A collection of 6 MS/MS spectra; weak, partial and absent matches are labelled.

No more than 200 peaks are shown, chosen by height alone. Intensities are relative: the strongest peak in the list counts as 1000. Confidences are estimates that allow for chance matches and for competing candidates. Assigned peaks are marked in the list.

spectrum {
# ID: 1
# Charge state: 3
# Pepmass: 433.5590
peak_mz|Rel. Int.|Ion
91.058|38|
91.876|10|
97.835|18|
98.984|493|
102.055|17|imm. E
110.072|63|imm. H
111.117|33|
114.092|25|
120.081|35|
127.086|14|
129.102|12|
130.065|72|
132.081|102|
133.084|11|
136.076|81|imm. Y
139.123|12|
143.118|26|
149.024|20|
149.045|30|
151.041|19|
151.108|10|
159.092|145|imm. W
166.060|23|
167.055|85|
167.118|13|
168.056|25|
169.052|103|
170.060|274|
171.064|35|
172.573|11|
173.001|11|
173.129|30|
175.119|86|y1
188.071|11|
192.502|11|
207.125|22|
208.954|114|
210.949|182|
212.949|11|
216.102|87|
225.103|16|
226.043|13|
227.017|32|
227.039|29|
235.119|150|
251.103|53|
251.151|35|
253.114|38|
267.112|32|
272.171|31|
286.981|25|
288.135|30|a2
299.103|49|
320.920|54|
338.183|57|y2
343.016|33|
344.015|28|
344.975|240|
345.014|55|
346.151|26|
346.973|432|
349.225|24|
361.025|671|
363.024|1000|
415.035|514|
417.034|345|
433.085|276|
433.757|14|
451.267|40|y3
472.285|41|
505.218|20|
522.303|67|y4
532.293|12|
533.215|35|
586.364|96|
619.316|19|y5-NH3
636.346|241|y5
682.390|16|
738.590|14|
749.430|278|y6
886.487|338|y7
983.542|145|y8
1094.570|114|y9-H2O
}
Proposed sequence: WEPHLNALYR (near certain)

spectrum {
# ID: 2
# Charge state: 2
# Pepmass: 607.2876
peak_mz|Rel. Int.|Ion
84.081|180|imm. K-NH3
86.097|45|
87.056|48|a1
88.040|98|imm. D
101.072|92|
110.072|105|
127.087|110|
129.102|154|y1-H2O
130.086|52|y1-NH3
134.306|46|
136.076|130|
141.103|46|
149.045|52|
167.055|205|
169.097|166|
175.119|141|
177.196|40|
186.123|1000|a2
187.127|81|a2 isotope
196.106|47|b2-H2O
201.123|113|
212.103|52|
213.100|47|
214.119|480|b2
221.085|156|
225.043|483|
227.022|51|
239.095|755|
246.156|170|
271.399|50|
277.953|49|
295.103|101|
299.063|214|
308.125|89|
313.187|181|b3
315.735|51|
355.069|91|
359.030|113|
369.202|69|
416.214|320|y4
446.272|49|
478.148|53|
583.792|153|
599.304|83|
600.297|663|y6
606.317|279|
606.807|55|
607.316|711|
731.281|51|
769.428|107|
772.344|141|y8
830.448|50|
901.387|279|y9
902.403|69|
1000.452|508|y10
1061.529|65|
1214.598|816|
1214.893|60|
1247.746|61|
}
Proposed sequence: NVVEGDPSPDGK (very likely)

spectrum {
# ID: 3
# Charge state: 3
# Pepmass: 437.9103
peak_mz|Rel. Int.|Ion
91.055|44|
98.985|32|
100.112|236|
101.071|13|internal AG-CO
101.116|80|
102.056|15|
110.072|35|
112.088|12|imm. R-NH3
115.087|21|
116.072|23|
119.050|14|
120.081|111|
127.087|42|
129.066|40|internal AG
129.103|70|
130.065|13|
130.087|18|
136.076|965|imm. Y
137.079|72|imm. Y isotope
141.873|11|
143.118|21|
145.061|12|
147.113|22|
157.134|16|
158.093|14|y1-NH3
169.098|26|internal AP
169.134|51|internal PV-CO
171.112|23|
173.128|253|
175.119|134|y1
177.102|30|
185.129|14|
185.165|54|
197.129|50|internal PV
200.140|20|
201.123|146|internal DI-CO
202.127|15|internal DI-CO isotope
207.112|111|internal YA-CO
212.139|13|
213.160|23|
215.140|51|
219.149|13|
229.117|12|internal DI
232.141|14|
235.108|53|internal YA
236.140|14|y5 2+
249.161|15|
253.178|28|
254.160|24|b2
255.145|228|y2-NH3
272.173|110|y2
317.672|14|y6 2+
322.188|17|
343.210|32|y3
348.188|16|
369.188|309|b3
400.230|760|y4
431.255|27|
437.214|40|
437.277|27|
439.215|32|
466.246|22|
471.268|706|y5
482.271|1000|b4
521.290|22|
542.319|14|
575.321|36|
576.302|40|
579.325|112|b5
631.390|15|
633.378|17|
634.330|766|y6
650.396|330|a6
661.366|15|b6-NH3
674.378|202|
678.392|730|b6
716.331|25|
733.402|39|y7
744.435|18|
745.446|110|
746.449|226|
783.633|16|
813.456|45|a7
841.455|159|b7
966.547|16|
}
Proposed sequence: RPDIPVYAGAPR (very likely)

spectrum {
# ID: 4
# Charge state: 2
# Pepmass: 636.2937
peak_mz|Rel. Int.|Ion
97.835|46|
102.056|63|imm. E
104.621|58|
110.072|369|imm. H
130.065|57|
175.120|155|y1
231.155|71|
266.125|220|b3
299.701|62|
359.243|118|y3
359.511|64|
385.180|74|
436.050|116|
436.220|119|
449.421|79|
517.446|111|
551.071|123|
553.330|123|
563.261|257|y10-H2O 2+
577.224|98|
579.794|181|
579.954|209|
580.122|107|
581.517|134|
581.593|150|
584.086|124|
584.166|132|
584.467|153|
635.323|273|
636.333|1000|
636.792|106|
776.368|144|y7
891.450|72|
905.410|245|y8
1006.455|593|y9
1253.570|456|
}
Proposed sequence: AGHTEAAC[Carbamidomethyl]DLAR (very likely)

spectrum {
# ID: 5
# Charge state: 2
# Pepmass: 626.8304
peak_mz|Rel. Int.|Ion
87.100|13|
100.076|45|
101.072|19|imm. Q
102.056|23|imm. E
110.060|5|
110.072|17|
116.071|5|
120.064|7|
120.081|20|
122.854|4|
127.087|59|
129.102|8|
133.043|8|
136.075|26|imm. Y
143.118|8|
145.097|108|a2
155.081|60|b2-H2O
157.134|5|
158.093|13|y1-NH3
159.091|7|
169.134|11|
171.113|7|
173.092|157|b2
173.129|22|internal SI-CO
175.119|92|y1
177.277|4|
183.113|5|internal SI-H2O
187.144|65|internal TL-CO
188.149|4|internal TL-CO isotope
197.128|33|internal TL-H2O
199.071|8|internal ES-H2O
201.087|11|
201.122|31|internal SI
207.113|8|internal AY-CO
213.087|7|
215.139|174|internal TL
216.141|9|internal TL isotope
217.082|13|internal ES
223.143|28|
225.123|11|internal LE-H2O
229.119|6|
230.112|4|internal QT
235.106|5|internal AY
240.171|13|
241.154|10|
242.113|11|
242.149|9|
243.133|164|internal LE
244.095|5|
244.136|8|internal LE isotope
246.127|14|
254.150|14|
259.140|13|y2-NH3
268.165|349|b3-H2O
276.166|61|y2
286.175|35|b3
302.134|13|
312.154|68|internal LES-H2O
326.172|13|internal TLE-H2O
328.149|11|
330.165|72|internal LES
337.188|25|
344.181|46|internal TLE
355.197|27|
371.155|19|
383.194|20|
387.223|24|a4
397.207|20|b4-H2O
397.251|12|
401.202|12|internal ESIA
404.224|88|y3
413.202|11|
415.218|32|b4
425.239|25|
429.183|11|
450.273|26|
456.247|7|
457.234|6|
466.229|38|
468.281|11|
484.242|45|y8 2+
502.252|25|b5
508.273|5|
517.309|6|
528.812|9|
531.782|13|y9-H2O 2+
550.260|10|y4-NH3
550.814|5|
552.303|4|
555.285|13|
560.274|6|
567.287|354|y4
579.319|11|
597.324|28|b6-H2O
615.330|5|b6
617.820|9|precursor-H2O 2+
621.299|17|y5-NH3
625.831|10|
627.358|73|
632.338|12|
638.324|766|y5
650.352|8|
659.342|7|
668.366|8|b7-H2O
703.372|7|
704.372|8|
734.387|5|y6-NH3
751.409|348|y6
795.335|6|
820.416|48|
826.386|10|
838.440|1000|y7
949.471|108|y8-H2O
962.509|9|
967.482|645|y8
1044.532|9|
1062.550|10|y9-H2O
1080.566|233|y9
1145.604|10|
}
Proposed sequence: ATLESIAYQTR (near certain)

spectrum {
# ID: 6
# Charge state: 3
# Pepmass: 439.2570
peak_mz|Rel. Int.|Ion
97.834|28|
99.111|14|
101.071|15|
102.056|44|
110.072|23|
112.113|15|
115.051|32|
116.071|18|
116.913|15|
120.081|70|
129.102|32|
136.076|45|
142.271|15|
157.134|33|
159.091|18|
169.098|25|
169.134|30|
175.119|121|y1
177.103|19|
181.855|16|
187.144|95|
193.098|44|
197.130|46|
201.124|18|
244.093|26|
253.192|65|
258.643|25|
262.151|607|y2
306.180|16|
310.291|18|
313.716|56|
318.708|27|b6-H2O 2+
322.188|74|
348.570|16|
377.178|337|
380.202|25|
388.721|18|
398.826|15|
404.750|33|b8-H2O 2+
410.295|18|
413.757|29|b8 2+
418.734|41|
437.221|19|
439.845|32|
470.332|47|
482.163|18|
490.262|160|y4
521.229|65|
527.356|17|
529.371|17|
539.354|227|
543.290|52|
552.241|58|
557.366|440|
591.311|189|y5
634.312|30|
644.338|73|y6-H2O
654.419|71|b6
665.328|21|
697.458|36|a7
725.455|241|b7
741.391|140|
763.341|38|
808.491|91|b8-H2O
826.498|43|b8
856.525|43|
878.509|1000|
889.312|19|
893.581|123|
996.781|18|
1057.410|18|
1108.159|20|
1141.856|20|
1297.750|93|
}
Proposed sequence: KTPTLLATDLSR (toss-up); or KTPTLLADTLSR (long shot)

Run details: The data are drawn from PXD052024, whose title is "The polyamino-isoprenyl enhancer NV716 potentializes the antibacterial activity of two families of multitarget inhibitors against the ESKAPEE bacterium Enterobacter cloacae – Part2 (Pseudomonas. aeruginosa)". Sample: Pseudomonas aeruginosa BWHPSA046. Protease for the digest: trypsin. Analysis was carried out on Q Exactive Plus. Charge deconvolution was applied to those fragments whose charge was readable.